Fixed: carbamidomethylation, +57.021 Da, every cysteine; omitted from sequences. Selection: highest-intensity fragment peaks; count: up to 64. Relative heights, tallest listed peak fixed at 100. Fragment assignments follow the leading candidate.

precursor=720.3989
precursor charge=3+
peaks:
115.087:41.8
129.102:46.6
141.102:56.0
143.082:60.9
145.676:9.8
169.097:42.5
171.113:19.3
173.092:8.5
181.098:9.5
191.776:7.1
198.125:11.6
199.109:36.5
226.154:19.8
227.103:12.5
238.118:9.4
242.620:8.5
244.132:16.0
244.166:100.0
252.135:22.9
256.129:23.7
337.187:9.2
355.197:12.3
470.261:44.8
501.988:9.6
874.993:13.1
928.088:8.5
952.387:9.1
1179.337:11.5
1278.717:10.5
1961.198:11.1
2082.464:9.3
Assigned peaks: 244.166: y2; 470.261: y4; 143.082: b2; 244.132: b3; 129.102: y1-H2O; 226.154: y2-H2O; 355.197: y3-H2O; 115.087: a2; 238.118: int. PAS-H2O; 256.129: int. PAS; 337.187: int. PAAP
Proposed peptide: AATPASVASERPAAPAIKPEPK
Assignment confidence: 0.60
Alternative assignments: none close
Precursor neutral mass: 2158.175 Da

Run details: Sample organism: Cupriavidus necator H16. Biotinylated promoter DNA on streptavidin magnetic beads pulled down proteins from French-press lysates. Eluates were separated by SDS-PAGE, then in-gel reduced, alkylated and trypsin-digested, and desalted on C18 StageTips. Analysis used a 50 cm C18 nanoLC column on a Q Exactive HF, DDA top10 HCD. Enzyme used for proteolysis: trypsin. Recorded on Q Exactive HF. Processing: isotope clusters collapsed and converted to charge 1; other peaks left as measured.